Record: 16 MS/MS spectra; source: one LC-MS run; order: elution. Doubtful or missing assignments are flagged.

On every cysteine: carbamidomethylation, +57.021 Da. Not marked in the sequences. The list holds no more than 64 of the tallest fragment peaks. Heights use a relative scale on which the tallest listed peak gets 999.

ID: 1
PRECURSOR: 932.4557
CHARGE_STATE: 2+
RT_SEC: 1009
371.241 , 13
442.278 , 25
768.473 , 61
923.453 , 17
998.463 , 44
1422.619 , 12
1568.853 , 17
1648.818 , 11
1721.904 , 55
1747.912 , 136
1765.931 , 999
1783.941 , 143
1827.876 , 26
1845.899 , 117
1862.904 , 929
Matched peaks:
371.241  y3 +PVR
442.278  y4 +A
768.473  y7 +PTK
1648.818  y15
998.463  b11-H3PO4
923.453  parent-H2O++
Candidate: GGTPSASTRNS(ph)PTKAPVR, outside chance; alternatively GGT(ph)PSASTRNSPTKAPVR, outside chance; alternatively GGTPSAS(ph)TRNSPTKAPVR, outside chance; alternatively GGTPS(ph)ASTRNSPTKAPVR, outside chance

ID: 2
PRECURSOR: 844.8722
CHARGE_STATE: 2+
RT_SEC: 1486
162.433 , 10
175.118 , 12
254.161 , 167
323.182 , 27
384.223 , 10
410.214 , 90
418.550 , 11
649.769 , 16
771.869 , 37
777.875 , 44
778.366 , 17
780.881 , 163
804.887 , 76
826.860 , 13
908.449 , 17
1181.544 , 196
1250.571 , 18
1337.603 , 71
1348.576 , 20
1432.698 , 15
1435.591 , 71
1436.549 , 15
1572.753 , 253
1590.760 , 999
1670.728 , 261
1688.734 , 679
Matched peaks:
175.118  y1 +R
1181.544  y12
1348.576  y13 +S(ph)
1435.591  y14 +S
254.161  b2 +RP
1250.571  y13-H3PO4
1337.603  y14-H3PO4
323.182  b3-H2O
410.214  b4-H3PO4
1688.734  parent
Candidate: RPSS(ph)PSSNSSLGGYGR, favoured; alternatively RPS(ph)SPSSNSSLGGYGR, outside chance

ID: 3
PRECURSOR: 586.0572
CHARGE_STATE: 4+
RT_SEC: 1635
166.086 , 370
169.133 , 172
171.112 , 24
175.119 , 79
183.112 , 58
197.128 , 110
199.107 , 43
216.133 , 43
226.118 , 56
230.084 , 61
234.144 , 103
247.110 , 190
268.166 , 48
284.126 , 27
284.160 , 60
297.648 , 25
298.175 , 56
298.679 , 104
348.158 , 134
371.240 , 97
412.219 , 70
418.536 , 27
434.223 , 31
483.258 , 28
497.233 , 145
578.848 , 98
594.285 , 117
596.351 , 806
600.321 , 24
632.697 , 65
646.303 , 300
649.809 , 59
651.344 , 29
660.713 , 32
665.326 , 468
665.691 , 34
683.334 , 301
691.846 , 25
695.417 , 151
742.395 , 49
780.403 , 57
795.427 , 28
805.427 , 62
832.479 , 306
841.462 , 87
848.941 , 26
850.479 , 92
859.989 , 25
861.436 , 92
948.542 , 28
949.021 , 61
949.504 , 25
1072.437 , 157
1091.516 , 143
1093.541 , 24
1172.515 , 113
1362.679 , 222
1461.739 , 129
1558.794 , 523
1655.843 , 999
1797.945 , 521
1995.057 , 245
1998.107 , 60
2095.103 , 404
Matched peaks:
175.119  y1 +R
371.240  y3 +PV
596.351  y5 +PQ
298.679  y5++
695.417  y6 +V
832.479  y7 +H
578.848  y10++ +PVK
805.427  y14++
848.941  y15++ +S
1797.945  y16 +T
2095.103  y19 +TPV
247.110  b2 +VM(ox)
348.158  b3 +T
850.479  y16-H3PO4++
948.542  y18-H3PO4++
183.112  b2-CH4SO
284.160  b3-CH4SO
298.175  TPV internal
Candidate: VM(ox)TPVTSGKTS(ph)PVKHVPQPVR, favoured; alternatively VM(ox)TPVTSGKT(ph)SPVKHVPQPVR, outside chance
Probable co-eluting peptide: EAAKDPAPPVATVTESKPDAESK/4 at m/z 585.30, with y2 234.144, y4 434.223, y6 646.303, b7 683.334, y8 861.436, y10 1091.516, y13 1362.679, y14 1461.739, y15 1558.794, y16 1655.843

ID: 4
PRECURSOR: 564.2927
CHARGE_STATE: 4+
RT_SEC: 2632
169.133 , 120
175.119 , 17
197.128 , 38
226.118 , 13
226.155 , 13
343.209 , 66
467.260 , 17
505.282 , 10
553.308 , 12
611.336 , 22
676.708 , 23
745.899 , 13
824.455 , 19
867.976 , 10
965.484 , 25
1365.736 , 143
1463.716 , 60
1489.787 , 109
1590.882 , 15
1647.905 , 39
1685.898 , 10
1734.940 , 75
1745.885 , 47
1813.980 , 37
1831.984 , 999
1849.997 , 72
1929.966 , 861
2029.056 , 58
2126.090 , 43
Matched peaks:
175.119  y1 +R
343.209  y3 +PA
1463.716  y14
1745.885  y17 +GPK
1929.966  y19 +PS
965.484  y19++
2126.090  y21 +PV
226.118  b3 +GAP
1365.736  y14-H3PO4
1590.882  y16-H3PO4
1647.905  y17-H3PO4
824.455  y17-H3PO4++
1734.940  y18-H3PO4
867.976  y18-H3PO4++
1831.984  y19-H3PO4
1813.980  b20-H3PO4
169.133  PV-CO internal
197.128  PV internal
226.155  PK internal
467.260  PSGPK internal
Candidate: GAPVPSGPKPFAARPTAAAS(ph)PAR, probable
Stretches of unproven order: G1-A2, P5-S6, G7-K9, P10-S20, P21-A22

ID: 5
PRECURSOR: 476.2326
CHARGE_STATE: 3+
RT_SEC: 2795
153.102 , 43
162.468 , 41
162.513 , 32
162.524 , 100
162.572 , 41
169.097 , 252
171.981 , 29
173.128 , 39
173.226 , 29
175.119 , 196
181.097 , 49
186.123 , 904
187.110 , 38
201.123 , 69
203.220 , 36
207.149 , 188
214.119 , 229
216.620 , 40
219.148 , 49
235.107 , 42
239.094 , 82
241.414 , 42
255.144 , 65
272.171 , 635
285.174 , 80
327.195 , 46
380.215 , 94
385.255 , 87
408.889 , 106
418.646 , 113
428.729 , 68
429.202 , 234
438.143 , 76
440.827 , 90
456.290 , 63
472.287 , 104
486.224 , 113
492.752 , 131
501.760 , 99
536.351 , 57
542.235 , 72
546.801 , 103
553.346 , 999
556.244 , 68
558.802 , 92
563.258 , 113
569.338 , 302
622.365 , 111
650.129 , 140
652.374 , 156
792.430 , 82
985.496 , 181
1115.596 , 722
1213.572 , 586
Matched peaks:
175.119  y1 +R
272.171  y2 +P
385.255  y3 +L
456.290  y4 +A
553.346  y5 +P
429.202  y7++ +HS(ph)
486.224  y8++ +N
1213.572  y10 +LE
214.119  b2 +NV
255.144  y2-NH3
622.365  y6-H3PO4
380.215  y7-H3PO4++
501.760  y9-H3PO4++
542.235  y9-NH3++
1115.596  y10-H3PO4
186.123  a2
169.097  PA internal
Candidate: NVLENHS(ph)PALPR, uncertain; alternatively NVLENHS(ph)PAIPR, uncertain

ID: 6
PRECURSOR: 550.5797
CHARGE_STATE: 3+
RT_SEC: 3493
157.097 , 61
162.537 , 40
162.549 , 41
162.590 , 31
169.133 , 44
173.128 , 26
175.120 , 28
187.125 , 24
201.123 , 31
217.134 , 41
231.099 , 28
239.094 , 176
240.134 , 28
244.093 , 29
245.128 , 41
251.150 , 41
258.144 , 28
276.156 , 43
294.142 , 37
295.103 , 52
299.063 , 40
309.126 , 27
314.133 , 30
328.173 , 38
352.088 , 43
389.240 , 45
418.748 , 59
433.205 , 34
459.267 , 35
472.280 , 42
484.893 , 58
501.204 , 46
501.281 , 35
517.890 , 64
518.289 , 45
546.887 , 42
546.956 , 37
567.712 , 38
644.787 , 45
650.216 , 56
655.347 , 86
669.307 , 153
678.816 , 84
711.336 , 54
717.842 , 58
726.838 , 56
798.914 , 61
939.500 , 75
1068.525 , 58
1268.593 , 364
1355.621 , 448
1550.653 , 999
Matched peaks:
276.156  y2 +EK
389.240  y3 +L
518.289  y4 +E
655.347  y5 +H
328.173  y5++
939.500  y8 +GIN
1068.525  y9 +E
1550.653  y13
258.144  y2-H2O
1268.593  y11-H3PO4
1355.621  y12-H3PO4
726.838  y13-H3PO4++
169.133  a2
352.088  PSS(ph) internal
Candidate: VPSS(ph)MEGINHELEK, favoured; alternatively VPS(ph)SMEGINHELEK, outside chance

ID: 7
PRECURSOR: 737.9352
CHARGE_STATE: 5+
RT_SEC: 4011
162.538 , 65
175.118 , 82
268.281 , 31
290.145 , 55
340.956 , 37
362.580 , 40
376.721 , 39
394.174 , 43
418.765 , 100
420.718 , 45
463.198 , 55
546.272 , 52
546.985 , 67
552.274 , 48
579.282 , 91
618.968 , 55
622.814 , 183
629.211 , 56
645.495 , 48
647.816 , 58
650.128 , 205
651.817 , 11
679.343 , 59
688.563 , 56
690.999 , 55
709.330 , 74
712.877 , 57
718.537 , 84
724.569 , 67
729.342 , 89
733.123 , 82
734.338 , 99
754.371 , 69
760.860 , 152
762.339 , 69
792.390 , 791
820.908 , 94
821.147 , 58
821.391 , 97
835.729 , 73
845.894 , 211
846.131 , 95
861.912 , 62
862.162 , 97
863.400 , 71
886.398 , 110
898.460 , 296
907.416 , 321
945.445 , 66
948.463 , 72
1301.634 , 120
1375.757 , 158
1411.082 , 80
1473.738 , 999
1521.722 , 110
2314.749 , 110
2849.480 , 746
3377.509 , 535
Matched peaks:
175.118  y1 +R
290.145  y2 +D
792.390  y6
907.416  y7 +D
579.282  y9++ +HI
647.816  y10++ +H
760.860  y12++ +PE
734.338  parent-H2O^5
Candidate: GSYSSQHSHLGSEFRPLQS(ph)PEHHIDPIYEDR, outside chance; alternatively GSY(ph)SSQHSHLGSEFRPLQSPEHHIDPIYEDR, outside chance; alternatively GSYS(ph)SQHSHLGSEFRPLQSPEHHIDPIYEDR, outside chance; alternatively GSYSS(ph)QHSHLGSEFRPLQSPEHHIDPIYEDR, outside chance

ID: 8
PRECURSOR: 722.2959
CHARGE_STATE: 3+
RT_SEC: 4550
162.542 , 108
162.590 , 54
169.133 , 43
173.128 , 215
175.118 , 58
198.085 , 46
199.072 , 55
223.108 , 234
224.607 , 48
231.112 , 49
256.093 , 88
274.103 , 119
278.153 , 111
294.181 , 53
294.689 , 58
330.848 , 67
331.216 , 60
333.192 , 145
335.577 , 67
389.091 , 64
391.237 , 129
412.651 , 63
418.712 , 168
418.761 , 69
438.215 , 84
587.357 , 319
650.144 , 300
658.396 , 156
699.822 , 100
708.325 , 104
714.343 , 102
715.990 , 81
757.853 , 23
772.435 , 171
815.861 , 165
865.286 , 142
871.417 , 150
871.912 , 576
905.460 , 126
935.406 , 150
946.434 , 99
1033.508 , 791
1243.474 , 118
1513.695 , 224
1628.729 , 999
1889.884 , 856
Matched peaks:
278.153  y2 +MK
391.237  y3 +L
587.357  y5 +PV
294.181  y5++
658.396  y6 +A
772.435  y7 +N
865.286  b8-H3PO4
Candidate: S(ph)YSEEDGDAGSSQNAPVLMK, uncertain; alternatively SYS(ph)EEDGDAGSSQNAPVLMK, outside chance; alternatively SYSEEDGDAGS(ph)SQNAPVLMK, outside chance; alternatively SYSEEDGDAGSS(ph)QNAPVLMK, outside chance
Probable co-eluting peptide: GSEFLDVEDHPTCTAASLGR/3 at m/z 721.33, with y1 175.118, b3 274.103, y10 1033.508, y14 1513.695, y15 1628.729

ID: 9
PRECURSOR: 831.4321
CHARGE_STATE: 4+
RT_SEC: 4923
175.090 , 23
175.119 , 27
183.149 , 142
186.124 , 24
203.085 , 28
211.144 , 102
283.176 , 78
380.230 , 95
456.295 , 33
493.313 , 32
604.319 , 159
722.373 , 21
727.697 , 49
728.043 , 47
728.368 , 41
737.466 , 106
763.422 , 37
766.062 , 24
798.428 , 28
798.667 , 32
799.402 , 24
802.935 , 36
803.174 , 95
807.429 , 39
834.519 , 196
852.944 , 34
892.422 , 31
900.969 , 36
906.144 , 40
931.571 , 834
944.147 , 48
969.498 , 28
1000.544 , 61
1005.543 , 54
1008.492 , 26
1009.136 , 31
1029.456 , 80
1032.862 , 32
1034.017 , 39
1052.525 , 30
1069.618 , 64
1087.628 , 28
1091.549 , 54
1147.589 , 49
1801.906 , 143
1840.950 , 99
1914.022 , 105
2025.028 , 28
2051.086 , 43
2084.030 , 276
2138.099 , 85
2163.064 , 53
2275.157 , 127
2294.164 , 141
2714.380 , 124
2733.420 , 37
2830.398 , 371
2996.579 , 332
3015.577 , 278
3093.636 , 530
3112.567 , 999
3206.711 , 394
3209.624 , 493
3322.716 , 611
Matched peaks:
175.119  y1 +R
456.295  y4 +PLA
737.466  y7 +PLA
834.519  y8 +P
931.571  y9 +P
2830.398  y27
944.147  y27+++
3112.567  y30 +PGK
3209.624  y31 +P
211.144  b2 +LP
493.313  b5 +PGK
1914.022  b19
2051.086  b20 +H
2138.099  b21 +S
1087.628  y11-H3PO4
2294.164  b23-H3PO4
1147.589  b23-H3PO4++
183.149  a2
3322.716  parent
186.124  GK internal
283.176  PGK internal
380.230  PPGK internal
Candidate: LPPGKPSAGDVNRPFSPPVHSSS(ph)PPPLAPLAR, uncertain; alternatively LPPGKPSAGDVNRPFSPPVHSS(ph)SPPPLAPLAR, outside chance; alternatively LPPGKPSAGDVNRPFSPPVHS(ph)SSPPPLAPLAR, outside chance

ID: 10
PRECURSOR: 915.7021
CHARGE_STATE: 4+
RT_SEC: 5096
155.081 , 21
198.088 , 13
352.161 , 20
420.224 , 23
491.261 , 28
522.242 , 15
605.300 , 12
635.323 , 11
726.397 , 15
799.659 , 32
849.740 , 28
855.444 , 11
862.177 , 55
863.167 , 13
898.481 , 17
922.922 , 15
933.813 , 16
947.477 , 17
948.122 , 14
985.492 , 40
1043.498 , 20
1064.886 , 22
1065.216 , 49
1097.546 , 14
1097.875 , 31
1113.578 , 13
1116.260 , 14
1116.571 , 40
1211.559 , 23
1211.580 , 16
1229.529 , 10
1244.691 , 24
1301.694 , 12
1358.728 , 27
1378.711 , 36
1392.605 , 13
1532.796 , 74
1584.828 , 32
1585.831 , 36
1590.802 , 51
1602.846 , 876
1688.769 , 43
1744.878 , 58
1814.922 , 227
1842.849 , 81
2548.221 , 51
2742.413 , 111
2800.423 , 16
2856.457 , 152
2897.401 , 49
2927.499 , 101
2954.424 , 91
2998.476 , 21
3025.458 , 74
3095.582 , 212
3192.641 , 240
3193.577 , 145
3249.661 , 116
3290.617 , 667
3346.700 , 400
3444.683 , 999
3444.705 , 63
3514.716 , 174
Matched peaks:
726.397  y6
1244.691  y11
1301.694  y12 +G
1358.728  y13 +G
1602.846  y15 +PF
1814.922  y17 +PD
849.740  y24+++
947.477  y27+++ +PPV
2897.401  y28 +G
2954.424  y29 +G
985.492  y29+++
3025.458  y30 +A
3193.577  y32 +PA
3290.617  y33 +P
1097.546  y33+++
1116.571  y34+++ +G
3444.705  y35 +P
635.323  b8
1113.578  b14
1584.828  y15-H2O
1585.831  y15-NH3
2742.413  y27-H3PO4
2856.457  y29-H3PO4
2927.499  y30-H3PO4
3095.582  y32-H3PO4
3192.641  y33-H3PO4
3249.661  y34-H3PO4
3346.700  y35-H3PO4
198.088  b3-H2O
352.161  b5-H2O
1532.796  b18-H2O
1590.802  b19-NH3
155.081  PG internal
420.224  PPPQ internal
491.261  PGPPAA internal
1097.875  y33+++ 13C
Candidate: GSAPGPPAAGGPPVPSRPGAS(ph)PDPFGGPPPQVPSRPNR, favoured; alternatively GSAPGPPAAGGPPVPS(ph)RPGASPDPFGGPPPQVPSRPNR, outside chance

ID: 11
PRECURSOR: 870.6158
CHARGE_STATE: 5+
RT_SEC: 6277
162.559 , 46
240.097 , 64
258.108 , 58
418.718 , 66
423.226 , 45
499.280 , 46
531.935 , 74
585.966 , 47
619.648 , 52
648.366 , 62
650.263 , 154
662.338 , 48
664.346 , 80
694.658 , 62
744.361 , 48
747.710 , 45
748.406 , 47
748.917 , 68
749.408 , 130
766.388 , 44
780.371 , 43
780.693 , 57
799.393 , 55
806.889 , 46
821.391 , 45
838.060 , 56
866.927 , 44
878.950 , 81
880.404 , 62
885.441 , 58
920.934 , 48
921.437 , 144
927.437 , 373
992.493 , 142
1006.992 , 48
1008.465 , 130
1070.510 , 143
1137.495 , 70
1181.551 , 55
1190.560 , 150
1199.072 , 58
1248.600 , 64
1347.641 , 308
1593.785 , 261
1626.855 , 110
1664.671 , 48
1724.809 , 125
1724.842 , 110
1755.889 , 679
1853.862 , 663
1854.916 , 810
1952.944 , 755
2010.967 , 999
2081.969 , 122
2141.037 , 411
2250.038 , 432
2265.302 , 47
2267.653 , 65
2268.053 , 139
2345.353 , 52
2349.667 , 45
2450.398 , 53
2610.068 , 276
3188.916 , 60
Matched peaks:
423.226  y3 +FEK
880.404  y7
1008.465  y8 +Q
1137.495  y9 +E
1347.641  y11 +PL
806.889  y13++ +HQ
920.934  y15++ +VE
2010.967  y17 +GL
1070.510  y18++ +E
2268.053  y19 +Q
1199.072  y20++ +E
1248.600  y21++ +V
1593.785  b14
531.935  b14+++
1724.842  b15 +M
1853.862  b16 +E
927.437  b16++
1952.944  b17 +V
2081.969  b18 +E
694.658  b18+++
780.371  b20+++ +QE
1724.809  y14-NH3
2250.038  y19-H2O
1190.560  y20-NH3++
648.366  b12-H3PO4++
748.406  b14-H3PO4++
1626.855  b15-H3PO4
1755.889  b16-H3PO4
992.493  b18-H3PO4++
240.097  EQ-H2O internal
258.108  EQ internal
Candidate: LRAGS(ph)LHKHELAEAMEVEQEGLVEHQPLEQDDLNFEK, probable
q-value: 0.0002; Stretches of unproven order: L1-A14, G21-L22, V23-E24, H25-Q26, P27-L28, D31-N34, F35-K37

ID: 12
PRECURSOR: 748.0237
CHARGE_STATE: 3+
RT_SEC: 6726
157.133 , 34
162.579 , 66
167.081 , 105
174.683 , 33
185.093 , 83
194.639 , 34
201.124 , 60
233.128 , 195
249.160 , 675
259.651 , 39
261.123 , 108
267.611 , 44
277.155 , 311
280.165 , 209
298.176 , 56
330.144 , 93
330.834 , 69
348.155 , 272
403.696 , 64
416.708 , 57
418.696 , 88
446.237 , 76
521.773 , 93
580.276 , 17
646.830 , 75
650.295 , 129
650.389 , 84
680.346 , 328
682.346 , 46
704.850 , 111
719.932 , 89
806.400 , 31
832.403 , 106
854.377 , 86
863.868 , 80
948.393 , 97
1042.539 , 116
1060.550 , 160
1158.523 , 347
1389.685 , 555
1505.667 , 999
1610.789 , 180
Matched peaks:
446.237  y4
680.346  y6 +PH
948.393  y8 +TS(ph)
1158.523  y10 +PI
1505.667  y13 +PYS
277.155  b2 +YI
1060.550  y10-H3PO4
249.160  a2
167.081  PS-H2O internal
185.093  PS internal
201.124  SL internal
233.128  YP-CO internal
261.123  YP internal
280.165  PSL-H2O internal
298.176  PSL internal
330.144  YPS-H2O internal
348.155  YPS internal
Candidate: YIYPSLPYSPITS(ph)PHSSPR, favoured; alternatively YIYPSLPYSPIT(ph)SPHSSPR, outside chance

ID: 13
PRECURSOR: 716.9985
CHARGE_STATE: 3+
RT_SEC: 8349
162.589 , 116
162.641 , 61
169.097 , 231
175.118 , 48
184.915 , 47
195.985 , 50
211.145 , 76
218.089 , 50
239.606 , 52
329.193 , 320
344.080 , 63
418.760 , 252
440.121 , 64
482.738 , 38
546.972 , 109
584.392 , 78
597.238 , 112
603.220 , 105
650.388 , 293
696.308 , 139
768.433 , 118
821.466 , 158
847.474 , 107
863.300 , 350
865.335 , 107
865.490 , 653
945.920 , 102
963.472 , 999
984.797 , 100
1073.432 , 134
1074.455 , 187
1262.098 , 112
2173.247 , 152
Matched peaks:
175.118  y1 +R
329.193  y3 +PG
597.238  y5 +TS(ph)
696.308  y6 +V
963.472  y9 +PAV
603.220  b5
863.300  b7 +ME
1073.432  b9 +PL
768.433  y8-H3PO4
865.490  y9-H3PO4
169.097  PA internal
211.145  PL internal
Candidate: DQCAQMEPLLPAVVTS(ph)PGR, probable; alternatively DQCAQMEPLLPAVVT(ph)SPGR, outside chance
Stretches of unproven order: D1-Q5, M6-E7, P8-L9, P11-V13, T15-S16, P17-G18

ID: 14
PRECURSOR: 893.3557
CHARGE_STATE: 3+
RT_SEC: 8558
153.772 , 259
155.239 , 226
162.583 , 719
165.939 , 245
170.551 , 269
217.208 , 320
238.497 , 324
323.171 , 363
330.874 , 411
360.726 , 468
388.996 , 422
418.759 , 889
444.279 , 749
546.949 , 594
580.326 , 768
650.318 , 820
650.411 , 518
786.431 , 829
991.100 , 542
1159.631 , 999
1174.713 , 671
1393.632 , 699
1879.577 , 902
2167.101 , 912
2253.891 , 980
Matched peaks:
444.279  y4
786.431  y7 +ENV
1159.631  y10 +PYI
580.326  y10++
Candidate: (pyro)-QGSIDS(ph)DM(ox)EDSDCPYIENVPSIK, outside chance; alternatively (pyro)-QGSIDSDM(ox)EDS(ph)DCPYIENVPSIK, outside chance; alternatively (pyro)-QGS(ph)IDSDM(ox)EDSDCPYIENVPSIK, outside chance

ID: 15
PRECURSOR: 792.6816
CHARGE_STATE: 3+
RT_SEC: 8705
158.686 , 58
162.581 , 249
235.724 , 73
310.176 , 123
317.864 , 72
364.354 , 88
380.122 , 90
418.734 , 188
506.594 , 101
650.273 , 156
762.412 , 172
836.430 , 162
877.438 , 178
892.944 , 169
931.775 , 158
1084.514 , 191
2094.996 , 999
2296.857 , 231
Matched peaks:
310.176  y2 +YK
762.412  y7
877.438  y8 +D
892.944  y16++
Candidate: IS(ph)S(ph)GSNPFLDIAHDPNAAVYK, outside chance; alternatively IS(ph)SGS(ph)NPFLDIAHDPNAAVYK, outside chance; alternatively ISS(ph)GS(ph)NPFLDIAHDPNAAVYK, outside chance

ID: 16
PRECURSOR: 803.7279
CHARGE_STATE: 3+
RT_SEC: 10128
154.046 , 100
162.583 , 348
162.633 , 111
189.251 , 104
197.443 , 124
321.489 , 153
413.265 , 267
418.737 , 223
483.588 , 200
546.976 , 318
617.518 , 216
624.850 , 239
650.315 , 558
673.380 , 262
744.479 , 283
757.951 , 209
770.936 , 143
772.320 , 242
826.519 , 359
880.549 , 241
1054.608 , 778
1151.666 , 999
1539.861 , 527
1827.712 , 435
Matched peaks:
826.519  y7
1054.608  y9 +PM
1151.666  y10 +P
624.850  y11++ +P
673.380  y12++ +P
1539.861  y14 +PP
772.320  b7-H3PO4
Candidate: ELS(ph)PS(ph)PVPPPPPPMPSLLQLR, probable
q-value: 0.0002; Stretches of unproven order: E1-V7, P13-M14, P15-R21

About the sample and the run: Taxonomy: Carassius carassius. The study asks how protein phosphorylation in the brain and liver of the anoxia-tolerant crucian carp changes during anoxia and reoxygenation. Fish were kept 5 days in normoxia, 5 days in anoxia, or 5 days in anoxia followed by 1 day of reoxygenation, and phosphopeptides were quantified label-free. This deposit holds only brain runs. Sample details: material: brain; extract: phosphopeptides (TiO2 enrichment). Protease used: trypsin. Spectrometer: Q Exactive.